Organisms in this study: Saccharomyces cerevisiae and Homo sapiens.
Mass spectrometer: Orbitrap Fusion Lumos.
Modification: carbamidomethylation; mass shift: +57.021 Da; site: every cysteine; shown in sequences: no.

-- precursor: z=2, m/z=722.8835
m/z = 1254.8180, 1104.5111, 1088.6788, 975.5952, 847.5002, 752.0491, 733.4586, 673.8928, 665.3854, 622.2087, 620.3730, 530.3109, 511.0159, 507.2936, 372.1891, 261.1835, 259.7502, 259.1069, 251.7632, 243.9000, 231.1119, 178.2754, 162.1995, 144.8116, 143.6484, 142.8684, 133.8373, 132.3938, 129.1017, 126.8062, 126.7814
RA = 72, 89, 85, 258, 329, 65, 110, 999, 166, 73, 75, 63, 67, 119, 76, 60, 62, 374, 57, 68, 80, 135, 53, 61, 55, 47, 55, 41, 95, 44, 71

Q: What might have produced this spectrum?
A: [Acetyl]-S[Phospho]FIKNLLFGGVK
Chance of being right: 0.99
Next best: nothing close

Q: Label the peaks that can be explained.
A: 129.10 is y1-H2O | 259.11 is b2-H3PO4 | 372.19 is b3-H3PO4 | 507.29 is y5 | 620.37 is y6 | 673.89 is prec-H3PO4++ | 733.46 is y7 | 847.50 is y8 | 975.60 is y9 | 1088.68 is y10

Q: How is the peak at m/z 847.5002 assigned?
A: m/z 847.5002 corresponds to y8, i.e. the last 8 residues (NLLFGGVK), charge 1+.

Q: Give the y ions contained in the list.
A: y5, y6, y7, y8, y9 and y10.

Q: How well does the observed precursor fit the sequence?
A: Calc. m/z 722.8836, error -0.2 ppm.